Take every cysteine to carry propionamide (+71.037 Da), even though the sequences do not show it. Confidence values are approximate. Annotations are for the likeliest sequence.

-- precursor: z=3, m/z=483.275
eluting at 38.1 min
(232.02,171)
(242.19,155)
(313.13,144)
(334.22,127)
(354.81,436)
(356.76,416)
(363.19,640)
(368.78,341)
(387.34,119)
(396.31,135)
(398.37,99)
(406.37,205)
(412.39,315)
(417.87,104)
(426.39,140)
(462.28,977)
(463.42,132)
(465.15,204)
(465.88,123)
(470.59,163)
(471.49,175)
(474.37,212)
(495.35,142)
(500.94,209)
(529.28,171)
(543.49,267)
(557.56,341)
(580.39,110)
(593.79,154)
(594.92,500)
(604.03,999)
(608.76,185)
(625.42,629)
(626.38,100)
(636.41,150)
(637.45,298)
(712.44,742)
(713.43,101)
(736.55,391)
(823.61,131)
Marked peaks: y3 +MGR at 363.19, y4 +V at 462.28, y5 +Y at 625.42, y6 +S at 712.44, y6++ at 356.76, y7++ +V at 406.37, y9++ +AG at 470.59, y12++ +PAV at 604.03, b2 +IK at 242.19, b6 at 580.39, b8 +GV at 736.55, b8++ at 368.78, b9 +S at 823.61, b9++ at 412.39, b11++ +YV at 543.49, b12++ +M at 608.76, b7 or b13++ at 637.45, y4 isotope at 463.42, y5 isotope at 626.38, y6 isotope at 713.43
Best hit: IKPAVAGVSYVMGR
Estimated confidence: 0.99
Formula: C65H110N18O17S
Matched intensity: 65%
Backbone bonds with an ion: 9 of 13
Precursor neutral mass: 1446.803 Da
Stretches of unproven order: I1-K2, P3-V5, G13-R14

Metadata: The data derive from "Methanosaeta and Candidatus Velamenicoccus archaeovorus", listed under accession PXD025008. Recorded for this sample: run type: fraction series; organism: Methanosaeta and Candidatus Velamenicoccus archaeovorus (enrichment culture); material: cells; medium: methanogenic medium with limonene as carbon source; extract: 10 000 S pellet (10kS cells); fraction: gel slice 04. Proteolysis: trypsin. Which instrument and fragmentation? LTQ Orbitrap Velos and CID. Expect fragment mass errors of up to 0.5 m/z.